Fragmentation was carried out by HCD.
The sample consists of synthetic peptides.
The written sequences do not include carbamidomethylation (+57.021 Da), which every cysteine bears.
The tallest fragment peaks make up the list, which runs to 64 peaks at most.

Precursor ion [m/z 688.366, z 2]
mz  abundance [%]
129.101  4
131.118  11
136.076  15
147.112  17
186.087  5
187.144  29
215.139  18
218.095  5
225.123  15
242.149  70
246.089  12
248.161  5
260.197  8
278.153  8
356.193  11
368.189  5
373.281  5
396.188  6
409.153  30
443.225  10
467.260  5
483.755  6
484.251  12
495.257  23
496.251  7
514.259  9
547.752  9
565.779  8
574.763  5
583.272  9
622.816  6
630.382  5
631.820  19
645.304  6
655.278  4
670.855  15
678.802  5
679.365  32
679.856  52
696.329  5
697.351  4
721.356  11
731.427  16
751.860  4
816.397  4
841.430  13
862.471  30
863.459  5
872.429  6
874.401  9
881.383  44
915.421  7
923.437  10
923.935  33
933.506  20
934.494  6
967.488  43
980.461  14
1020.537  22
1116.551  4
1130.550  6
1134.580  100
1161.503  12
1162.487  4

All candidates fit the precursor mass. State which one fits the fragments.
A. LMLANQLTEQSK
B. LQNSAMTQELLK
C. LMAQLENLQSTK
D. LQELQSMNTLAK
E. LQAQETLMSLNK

B
Matched b and y ions by option: 2 for A, 17 for B, 3 for C, 4 for D and 4 for E.

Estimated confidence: 0.99
What each peak is:
y1-18	129.101
y1	147.112
b2-17	225.123
b2	242.149
y2	260.197
b3	356.193
y3	373.281
b4	443.225
y8^2	467.260
b5-18	496.251
b5	514.259
y11-18^2	622.816
y5	630.382
y11^2	631.820
b6	645.304
prec-18^2	679.365
prec-17^2	679.856
y6	731.427
y7	862.471
b8	874.401
y8	933.506
y9	1020.537
y10	1134.580